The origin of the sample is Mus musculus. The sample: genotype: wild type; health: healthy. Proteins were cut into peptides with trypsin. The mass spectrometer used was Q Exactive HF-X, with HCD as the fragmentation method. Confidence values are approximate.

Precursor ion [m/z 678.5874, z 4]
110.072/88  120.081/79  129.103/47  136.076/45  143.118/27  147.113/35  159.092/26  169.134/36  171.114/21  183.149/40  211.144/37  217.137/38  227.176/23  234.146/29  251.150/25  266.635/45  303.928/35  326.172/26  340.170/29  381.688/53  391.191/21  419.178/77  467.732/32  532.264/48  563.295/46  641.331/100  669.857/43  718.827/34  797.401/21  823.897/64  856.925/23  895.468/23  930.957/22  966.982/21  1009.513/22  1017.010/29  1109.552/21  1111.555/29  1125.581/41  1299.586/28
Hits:
#1 HSGHLFTATIPLHGTSDSWYQEVK (fairly high)
Modifications: none
Chemical formula: C123H179N33O37
Precursor error: +2.4 ppm
Order not shown by the fragments: H1-H4, T7-A8, T9-I10, P11-L12, G14-V23
Annotated peaks: imm(H) = 110.072, imm(F) = 120.081, y1-H2O+ = 129.103, imm(Y) = 136.076, y1+ = 147.113, imm(W) = 159.092, int. IP-CO = 183.149, int. IP = 211.144, int. HL = 251.150, b5++ = 266.635, b6++ = 340.170, b7-H2O++ = 381.688, b4+ = 419.178, b9-H2O++ = 467.732, b5+ = 532.264, y12++ = 718.827, y14++ = 823.897, y16++ = 930.957, y18++ = 1017.010, y11+ = 1299.586